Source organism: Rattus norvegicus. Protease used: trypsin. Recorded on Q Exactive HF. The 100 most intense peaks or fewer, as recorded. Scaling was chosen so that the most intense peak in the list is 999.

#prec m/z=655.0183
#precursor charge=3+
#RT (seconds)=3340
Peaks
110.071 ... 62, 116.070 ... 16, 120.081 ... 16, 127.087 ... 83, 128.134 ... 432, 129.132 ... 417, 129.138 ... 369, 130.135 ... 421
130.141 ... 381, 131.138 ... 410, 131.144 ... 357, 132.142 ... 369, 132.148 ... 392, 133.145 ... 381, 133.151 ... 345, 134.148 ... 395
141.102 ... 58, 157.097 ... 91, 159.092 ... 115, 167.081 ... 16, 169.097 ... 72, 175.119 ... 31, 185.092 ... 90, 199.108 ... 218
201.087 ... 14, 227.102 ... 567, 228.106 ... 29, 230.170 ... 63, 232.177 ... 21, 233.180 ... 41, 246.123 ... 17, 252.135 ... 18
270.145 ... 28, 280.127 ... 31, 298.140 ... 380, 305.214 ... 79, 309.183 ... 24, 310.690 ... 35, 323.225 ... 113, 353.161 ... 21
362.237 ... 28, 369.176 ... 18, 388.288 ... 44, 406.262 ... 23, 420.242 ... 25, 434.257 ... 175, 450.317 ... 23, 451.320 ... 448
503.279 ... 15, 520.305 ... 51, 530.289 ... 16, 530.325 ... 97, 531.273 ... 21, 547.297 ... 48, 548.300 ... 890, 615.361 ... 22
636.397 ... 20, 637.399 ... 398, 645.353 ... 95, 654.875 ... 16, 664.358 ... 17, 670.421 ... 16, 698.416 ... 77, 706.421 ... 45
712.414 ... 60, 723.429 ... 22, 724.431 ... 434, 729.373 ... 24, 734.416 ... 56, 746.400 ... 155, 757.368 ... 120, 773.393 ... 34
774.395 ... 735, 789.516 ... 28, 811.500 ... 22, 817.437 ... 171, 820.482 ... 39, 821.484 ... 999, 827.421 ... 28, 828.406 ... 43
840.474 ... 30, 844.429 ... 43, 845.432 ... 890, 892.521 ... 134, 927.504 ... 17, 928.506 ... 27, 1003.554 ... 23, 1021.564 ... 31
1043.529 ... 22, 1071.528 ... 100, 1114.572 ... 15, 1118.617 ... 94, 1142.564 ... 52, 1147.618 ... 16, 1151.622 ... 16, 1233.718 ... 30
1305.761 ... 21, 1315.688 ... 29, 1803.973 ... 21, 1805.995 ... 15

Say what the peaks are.
reporter = 128.134, reporter = 129.132, reporter = 129.138, reporter = 130.135, reporter = 130.141, reporter = 131.138, reporter = 131.144, reporter = 132.142, reporter = 132.148, reporter = 133.145, reporter = 133.151, reporter = 134.148, int(AP-CO) = 141.102, int(PS-CO) = 157.097, W immonium = 159.092, int(PS-H2O) = 167.081, int(AP) = 169.097, int(PS) = 185.092, int(PE-CO) = 199.108, int(EA) = 201.087, int(PE) = 227.102, int(PE) isotope = 228.106, int(PEA-H2O) = 280.127, int(PEA) = 298.140, tag ion = 305.214, y2-NH3 2+ = 310.690, int(APEA) = 369.176, a1 = 406.262, b1 = 434.257, y1 = 451.320, a2 = 520.305, b2-H2O = 530.289, b2-NH3 = 531.273, b2 = 548.300, y2 = 637.399, b3 = 645.353, y3-H2O = 706.421, y3 = 724.431, a4 = 746.400, b4-NH3 = 757.368, b4 = 774.395, a5 = 817.437, y4 = 821.484, b5-H2O = 827.421, b5-NH3 = 828.406, b5 = 845.432, y5 = 892.521, y6-H2O = 1003.554, y6 = 1021.564, a7 = 1043.529, b7 = 1071.528, a8 = 1114.572, y7 = 1118.617, b8 = 1142.564

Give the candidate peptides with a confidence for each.
(tmtpro)-ENPEAPEAPSWK(tmtpro) 99%

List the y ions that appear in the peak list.
y1, y2, y3, y4, y5, y6 and y7.

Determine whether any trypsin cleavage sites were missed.
None were missed.

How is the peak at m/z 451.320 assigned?
Identity of m/z 451.320: y1 - the last residue (K), charge 1+.